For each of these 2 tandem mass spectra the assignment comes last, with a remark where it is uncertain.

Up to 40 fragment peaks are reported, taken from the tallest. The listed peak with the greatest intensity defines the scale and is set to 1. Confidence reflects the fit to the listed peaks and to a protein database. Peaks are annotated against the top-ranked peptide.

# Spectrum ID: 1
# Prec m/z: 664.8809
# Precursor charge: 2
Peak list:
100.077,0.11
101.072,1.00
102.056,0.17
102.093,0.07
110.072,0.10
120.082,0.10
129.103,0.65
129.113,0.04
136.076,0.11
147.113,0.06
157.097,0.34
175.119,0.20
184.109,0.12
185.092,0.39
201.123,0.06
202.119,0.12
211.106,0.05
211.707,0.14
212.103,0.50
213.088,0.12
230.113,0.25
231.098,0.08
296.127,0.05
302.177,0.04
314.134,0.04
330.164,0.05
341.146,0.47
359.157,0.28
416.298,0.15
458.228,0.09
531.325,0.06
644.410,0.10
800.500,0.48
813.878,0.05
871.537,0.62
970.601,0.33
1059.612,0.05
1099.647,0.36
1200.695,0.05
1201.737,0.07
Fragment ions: 101.072 a1; 102.056 imm E; 129.103 internal-GV-CO; 129.113 imm R; 157.097 internal-GV; 175.119 y1; 202.119 a2; 212.103 b2-H2O; 213.088 internal-TE-H2O; 230.113 b2; 231.098 internal-TE; 330.164 internal-TEV; 341.146 b3-H2O; 359.157 b3; 416.298 y3; 458.228 b4; 531.325 y4; 644.410 y5; 800.500 y7; 871.537 y8; 970.601 y9; 1099.647 y10; 1200.695 y11
Suggested sequence: [Carbamidomethyl]-ATEVAGVIDKIR
Confidence: 75%
Alternatives: another sequence or form 25%
Neutral mass: 1327.747 Da

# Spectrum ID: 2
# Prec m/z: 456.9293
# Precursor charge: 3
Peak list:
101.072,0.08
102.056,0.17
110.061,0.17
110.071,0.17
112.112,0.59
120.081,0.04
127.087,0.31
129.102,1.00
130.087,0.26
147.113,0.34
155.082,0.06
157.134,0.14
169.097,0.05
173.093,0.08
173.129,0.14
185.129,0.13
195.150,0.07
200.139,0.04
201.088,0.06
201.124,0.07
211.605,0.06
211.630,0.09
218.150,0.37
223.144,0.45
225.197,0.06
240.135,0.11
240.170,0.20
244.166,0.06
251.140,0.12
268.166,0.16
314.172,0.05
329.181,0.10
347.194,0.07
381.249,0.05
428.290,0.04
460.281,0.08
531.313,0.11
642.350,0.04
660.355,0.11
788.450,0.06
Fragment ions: 101.072 imm Q; 102.056 imm E; 127.087 a1; 129.102 y1-H2O; 130.087 y1-NH3; 147.113 y1; 155.082 b1; 200.139 y2-H2O; 201.124 y2-NH3; 218.150 y2; 240.170 a2; 251.140 b2-NH3; 268.166 b2; 314.172 internal-LAE; 329.181 y3-H2O; 347.194 y3; 381.249 b3; 460.281 y4; 531.313 y5; 642.350 y6-H2O; 660.355 y6; 788.450 y7
Suggested sequence: [Delta:H(2)C(2)]-QLLAEKEALEAK
Confidence: 90%
PTMs: an acetaldehyde adduct on the N-terminus; Monoisotopic mass: 1367.7660 Da; Intensity explained: 61%; Neutral mass: 1367.766 Da; Residues the ladder does not order: A4-E5

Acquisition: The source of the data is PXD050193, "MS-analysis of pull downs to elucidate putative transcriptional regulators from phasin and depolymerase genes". Derived from Cupriavidus necator H16. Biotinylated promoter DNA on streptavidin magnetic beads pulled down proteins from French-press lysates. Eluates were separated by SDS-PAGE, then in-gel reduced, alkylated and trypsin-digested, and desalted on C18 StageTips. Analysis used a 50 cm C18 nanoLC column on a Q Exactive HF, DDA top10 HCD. The sample: strain: Re2058/pCB113 (derived from H16); material: promoter pull-down eluate from crude protein extract; medium: mineral salts medium with canola oil and urea; treatment: promoter DNA pull-down. Cleavage enzyme: trypsin. What were the spectra measured on? Q Exactive HF. Processing: isotope clusters collapsed and converted to charge 1; other peaks left as measured.